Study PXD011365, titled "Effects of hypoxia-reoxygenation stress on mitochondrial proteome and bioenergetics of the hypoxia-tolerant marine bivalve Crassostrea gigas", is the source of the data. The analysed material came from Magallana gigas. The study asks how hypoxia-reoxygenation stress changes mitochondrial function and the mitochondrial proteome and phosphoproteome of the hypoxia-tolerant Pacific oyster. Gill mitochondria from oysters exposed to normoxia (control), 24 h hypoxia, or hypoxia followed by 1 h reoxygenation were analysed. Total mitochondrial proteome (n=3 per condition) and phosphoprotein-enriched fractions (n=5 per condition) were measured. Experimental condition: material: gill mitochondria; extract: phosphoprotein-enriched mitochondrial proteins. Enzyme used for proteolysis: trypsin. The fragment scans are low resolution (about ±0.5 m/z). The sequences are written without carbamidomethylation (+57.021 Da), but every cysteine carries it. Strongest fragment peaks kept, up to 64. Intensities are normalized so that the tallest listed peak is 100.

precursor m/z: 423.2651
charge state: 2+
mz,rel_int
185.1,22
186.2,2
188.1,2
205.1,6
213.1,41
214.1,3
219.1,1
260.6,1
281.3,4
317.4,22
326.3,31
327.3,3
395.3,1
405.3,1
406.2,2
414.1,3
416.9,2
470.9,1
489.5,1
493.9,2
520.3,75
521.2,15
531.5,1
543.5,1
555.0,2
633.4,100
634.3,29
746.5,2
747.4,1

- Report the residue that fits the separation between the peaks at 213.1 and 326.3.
  A difference of 113.2 is observed; it matches leucine or isoleucine (L/I), residue mass 113.1.

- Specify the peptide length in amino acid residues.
  Residues: 7.

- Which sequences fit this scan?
  VILPFTR 95%

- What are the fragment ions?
  a2 (185.1), b2 (213.1), y5²⁺ (317.4), b3 (326.3), prec-H2O²⁺ (414.1), y4 (520.3), y4 M+1 (521.2), y5 (633.4), y5 M+1 (634.3)